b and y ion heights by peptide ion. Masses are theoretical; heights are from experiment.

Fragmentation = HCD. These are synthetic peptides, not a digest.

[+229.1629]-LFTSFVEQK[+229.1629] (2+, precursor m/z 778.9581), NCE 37
343.254	100	b1
376.276	54	y1
490.323	51	b2
504.334	56	y2
591.370	31	b3
633.377	53	y3
678.402	35	b4
732.445	31	y4
825.471	43	b5
879.514	21	y5
924.539	34	b6
966.546	31	y6
1053.582	30	b7
1067.593	31	y7
1181.640	12	b8
1214.662	39	y8

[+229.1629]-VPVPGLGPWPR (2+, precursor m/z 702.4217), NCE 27
272.172	2	y2
329.239	100	b1
440.245	3	y8²⁺
525.360	6	b3
538.306	1	y10²⁺
792.518	1	b6
849.540	1	b7
879.484	4	y8
1075.605	39	y10
1132.672	2	b9

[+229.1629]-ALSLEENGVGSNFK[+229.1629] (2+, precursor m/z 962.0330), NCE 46
301.207	100	b1
376.276	22	y1
414.291	52	b2
501.323	58	b3
523.344	11	y2
614.407	14	b4
637.387	4	y3
724.419	3	y4
743.450	17	b5
781.441	5	y5
872.493	6	b6
937.530	1	y7
986.536	4	b7
1043.557	3	b8

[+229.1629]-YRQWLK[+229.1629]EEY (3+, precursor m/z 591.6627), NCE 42
182.081	49	y1
275.171	56	b2²⁺
339.200	27	b3²⁺
393.234	56	b1
432.240	17	b4²⁺
488.782	20	b5²⁺
549.335	76	b2
677.393	22	b3
690.877	20	y8²⁺
731.932	10	b7²⁺
797.424	100	y4
863.473	24	b4
910.508	51	y5
976.557	76	b5
1096.588	22	y6
1224.646	24	y7

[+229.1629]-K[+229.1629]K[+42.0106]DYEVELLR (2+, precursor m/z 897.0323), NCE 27
175.119	51	y1
288.203	9	y2
401.287	38	y3
582.837	12	b5²⁺
587.428	15	b1
629.398	34	y5
632.371	9	b6²⁺
696.892	32	b7²⁺
753.434	43	b8²⁺
757.534	10	b2
809.976	36	b9²⁺
872.561	90	b3
921.504	100	y7
1164.667	23	b5
1206.636	9	y9
1392.777	17	b7
1505.862	9	b8
1618.946	18	b9

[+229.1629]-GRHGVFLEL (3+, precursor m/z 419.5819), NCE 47
132.102	100	y1
222.150	11	b2²⁺
287.192	6	b1
290.679	20	b3²⁺
319.190	86	b4²⁺
368.724	48	b5²⁺
442.259	13	b6²⁺
443.293	23	b2
563.322	16	b8²⁺
637.373	15	b4
736.442	14	b5
883.510	4	b6

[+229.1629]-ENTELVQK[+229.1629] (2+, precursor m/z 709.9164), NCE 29
359.213	58	b1
376.276	72	y1
473.256	20	b2
504.334	100	y2
574.303	26	b3
603.403	45	y3
703.346	65	b4
716.487	66	y4
816.430	69	b5
845.529	25	y5
915.498	67	b6
946.577	21	y6
1043.557	53	b7
1060.620	71	y7

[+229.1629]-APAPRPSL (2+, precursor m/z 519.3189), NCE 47
132.102	3	y1
219.134	19	y2
301.207	100	b1
316.187	74	y3
361.729	20	b5²⁺
398.260	23	b2
410.256	4	b6²⁺
453.772	3	b7²⁺
469.297	86	b3
472.288	1	y4
569.341	14	y5
640.378	4	y6
737.430	23	y7

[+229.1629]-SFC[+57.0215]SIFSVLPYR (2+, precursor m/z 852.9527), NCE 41
175.119	81	y1
317.202	59	b1
338.182	6	y2
435.235	61	y3
464.271	29	b2
548.319	21	y4
624.301	39	b3
647.388	9	y5
711.333	100	b4
734.420	16	y6
824.417	82	b5
881.488	23	y7
971.486	44	b6
994.572	11	y8
1058.518	52	b7
1081.604	17	y9
1157.586	10	b8
1241.635	17	y10
1270.670	5	b9
1388.703	14	y11